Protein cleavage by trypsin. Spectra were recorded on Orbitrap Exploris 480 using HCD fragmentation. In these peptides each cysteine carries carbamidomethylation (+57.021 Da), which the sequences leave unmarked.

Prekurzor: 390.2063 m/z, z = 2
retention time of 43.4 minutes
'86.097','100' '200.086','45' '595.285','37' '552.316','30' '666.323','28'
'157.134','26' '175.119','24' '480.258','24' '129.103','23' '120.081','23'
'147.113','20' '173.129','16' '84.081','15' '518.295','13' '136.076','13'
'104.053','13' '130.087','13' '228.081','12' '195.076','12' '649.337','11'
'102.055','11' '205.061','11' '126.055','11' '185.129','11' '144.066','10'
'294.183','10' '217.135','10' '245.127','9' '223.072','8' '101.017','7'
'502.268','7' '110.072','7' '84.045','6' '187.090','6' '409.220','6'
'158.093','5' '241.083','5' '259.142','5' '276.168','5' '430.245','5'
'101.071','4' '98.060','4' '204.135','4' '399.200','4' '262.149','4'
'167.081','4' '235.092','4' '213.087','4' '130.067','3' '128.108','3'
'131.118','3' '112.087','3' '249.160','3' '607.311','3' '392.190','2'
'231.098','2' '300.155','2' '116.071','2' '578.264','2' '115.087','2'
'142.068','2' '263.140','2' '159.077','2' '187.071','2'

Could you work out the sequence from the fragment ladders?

For precursor m/z 390.2063 and charge 2+: neutral mass 778.398 Da.

y series read C-terminus first; origin at water plus a proton (19.018):
y1 175.119: +156.101 = R
y2 262.149: +87.030 = S
y3 409.220: +147.071 = F
y4 480.258: +71.038 = A
y5 595.285: +115.027 = D
y6 666.323: +71.038 = A
Last y -> MH+ (whole peptide): 113.08 = L/I

For the b series, read from the N-terminus and start from a proton (1.007):
b2 185.129: +184.122 = a gap that fits A + L/I (order open)
b3 300.155: +115.026 = D

Sequence matched: LADAFSR (theoretical mass 778.397 Da). Note that the steps do not separate L from I.

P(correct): 99%
Peak assignments: {"L/I immonium": 86.097, "R-NH3 immonium": 112.087, "F immonium": 120.081, "a2": 157.134, "y1-NH3": 158.093, "int(AD-CO)": 159.077, "y1": 175.119, "b2": 185.129, "int(AD)": 187.071, "y2-NH3": 245.127, "y2": 262.149, "b3": 300.155, "y3-NH3": 392.190, "y3": 409.220, "y4": 480.258, "y5-NH3": 578.264, "y5": 595.285, "y6": 666.323}